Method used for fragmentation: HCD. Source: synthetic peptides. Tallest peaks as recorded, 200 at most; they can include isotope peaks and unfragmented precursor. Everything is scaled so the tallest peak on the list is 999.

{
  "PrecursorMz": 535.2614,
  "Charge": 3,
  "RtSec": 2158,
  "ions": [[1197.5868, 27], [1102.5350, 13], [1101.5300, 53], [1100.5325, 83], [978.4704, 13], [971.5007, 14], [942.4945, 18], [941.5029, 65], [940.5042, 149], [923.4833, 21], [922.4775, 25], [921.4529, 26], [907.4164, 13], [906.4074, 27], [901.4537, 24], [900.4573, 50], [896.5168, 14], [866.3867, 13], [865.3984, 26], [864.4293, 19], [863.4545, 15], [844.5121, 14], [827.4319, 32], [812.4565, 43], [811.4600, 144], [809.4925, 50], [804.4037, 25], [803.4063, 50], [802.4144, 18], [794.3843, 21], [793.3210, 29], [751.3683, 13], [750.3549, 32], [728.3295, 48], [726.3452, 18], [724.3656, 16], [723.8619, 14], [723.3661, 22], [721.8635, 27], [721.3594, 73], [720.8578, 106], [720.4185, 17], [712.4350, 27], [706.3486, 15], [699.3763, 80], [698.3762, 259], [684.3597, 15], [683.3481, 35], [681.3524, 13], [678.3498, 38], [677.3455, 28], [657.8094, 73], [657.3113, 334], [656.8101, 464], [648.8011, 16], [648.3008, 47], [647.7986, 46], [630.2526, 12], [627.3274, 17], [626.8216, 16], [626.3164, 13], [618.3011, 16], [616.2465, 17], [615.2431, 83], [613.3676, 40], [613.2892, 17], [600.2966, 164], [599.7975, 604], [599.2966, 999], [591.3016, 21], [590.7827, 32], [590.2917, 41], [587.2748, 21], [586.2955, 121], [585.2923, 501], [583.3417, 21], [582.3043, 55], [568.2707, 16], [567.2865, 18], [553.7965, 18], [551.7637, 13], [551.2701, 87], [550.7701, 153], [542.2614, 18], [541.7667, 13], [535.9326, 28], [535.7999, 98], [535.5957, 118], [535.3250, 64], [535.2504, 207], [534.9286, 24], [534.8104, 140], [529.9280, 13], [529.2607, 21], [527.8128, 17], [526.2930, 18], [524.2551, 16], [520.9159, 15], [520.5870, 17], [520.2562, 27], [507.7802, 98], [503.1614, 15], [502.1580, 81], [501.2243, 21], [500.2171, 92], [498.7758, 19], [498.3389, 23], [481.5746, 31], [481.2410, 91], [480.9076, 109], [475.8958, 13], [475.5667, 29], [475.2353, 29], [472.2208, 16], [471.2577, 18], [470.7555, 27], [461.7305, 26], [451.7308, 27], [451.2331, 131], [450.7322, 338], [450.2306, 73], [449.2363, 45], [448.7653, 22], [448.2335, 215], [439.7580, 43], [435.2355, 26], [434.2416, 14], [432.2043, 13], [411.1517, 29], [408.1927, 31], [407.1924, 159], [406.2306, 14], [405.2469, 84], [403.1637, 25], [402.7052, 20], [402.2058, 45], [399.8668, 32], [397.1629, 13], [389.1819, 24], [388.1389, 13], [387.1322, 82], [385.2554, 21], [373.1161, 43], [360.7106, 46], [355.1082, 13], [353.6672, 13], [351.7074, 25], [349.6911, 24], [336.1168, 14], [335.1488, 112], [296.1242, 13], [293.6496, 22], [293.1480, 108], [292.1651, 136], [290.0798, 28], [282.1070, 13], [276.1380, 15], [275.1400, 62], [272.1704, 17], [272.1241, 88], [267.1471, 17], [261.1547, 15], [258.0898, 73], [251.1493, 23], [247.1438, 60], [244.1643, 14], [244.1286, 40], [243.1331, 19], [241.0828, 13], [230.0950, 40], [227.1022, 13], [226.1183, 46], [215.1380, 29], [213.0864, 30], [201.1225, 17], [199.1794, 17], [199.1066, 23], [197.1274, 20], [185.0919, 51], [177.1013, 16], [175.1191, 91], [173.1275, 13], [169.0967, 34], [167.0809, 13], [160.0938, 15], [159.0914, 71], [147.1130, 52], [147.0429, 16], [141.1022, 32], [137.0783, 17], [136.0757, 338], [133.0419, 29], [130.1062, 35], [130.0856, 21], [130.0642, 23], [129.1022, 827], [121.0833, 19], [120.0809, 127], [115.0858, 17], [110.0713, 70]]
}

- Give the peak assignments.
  [(175.1191, "y1"), (335.1488, "y2"), (448.2335, "y3"), (585.2923, "y4"), (293.1480, "y4++"), (698.3762, "y5"), (349.6911, "y5++"), (811.4600, "y6"), (406.2306, "y6++"), (940.5042, "y7"), (470.7555, "y7++"), (1100.5325, "y8"), (550.7701, "y8++"), (1197.5868, "y9"), (599.2966, "y9++"), (399.8668, "y9+++"), (656.8101, "y10++"), (720.8578, "y11++"), (480.9076, "y11+++"), (292.1651, "b2"), (407.1924, "b3"), (793.3210, "b6"), (397.1629, "b6++"), (906.4074, "b7"), (568.2707, "y4-NH3"), (681.3524, "y5-NH3"), (541.7667, "y8-H2O++"), (542.2614, "y8-NH3++"), (590.2917, "y9-H2O++"), (590.7827, "y9-NH3++"), (647.7986, "y10-H2O++"), (648.3008, "y10-NH3++"), (275.1400, "b2-NH3"), (389.1819, "b3-H2O"), (626.3164, "b10-H2O++"), (529.2607, "p-H2O+++"), (185.0919, "internal DP-CO"), (213.0864, "internal DP"), (215.1380, "internal EL-CO"), (230.0950, "internal PC(cam)-CO"), (243.1331, "internal EL"), (244.1286, "internal KD"), (251.1493, "internal LH"), (258.0898, "internal PC(cam)"), (290.0798, "internal C(cam)E"), (373.1161, "internal DPC(cam)"), (387.1322, "internal PC(cam)E"), (403.1637, "internal C(cam)EL"), (500.2171, "internal PC(cam)EL"), (502.1580, "internal DPC(cam)E"), (750.3549, "internal PC(cam)ELLH"), (110.0713, "imm H"), (133.0419, "imm C(cam)"), (136.0757, "imm Y"), (137.0783, "imm Y M+1"), (293.6496, "y4++ M+1"), (388.1389, "internal PC(cam)E M+1"), (408.1927, "b3 M+1"), (449.2363, "y3 M+1"), (471.2577, "y7++ M+1"), (481.2410, "y11+++ M+1"), (481.5746, "y11+++ M+2"), (501.2243, "internal PC(cam)EL M+1"), (503.1614, "internal DPC(cam)E M+1"), (551.2701, "y8++ M+1"), (586.2955, "y4 M+1"), (599.7975, "y9++ M+1"), (600.2966, "y9++ M+2"), (626.8216, "b10-H2O++ M+1"), (627.3274, "b10-H2O++ M+2"), (648.8011, "y10-NH3++ M+1"), (657.3113, "y10++ M+1"), (657.8094, "y10++ M+2"), (699.3763, "y5 M+1"), (721.3594, "y11++ M+1"), (721.8635, "y11++ M+2"), (812.4565, "y6 M+1"), (907.4164, "b7 M+1"), (941.5029, "y7 M+1"), (1101.5300, "y8 M+1"), (1102.5350, "y8 M+2")]

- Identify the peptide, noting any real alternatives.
  1) YKDPC(cam)ELLHLC(cam)R (near certain, 99%)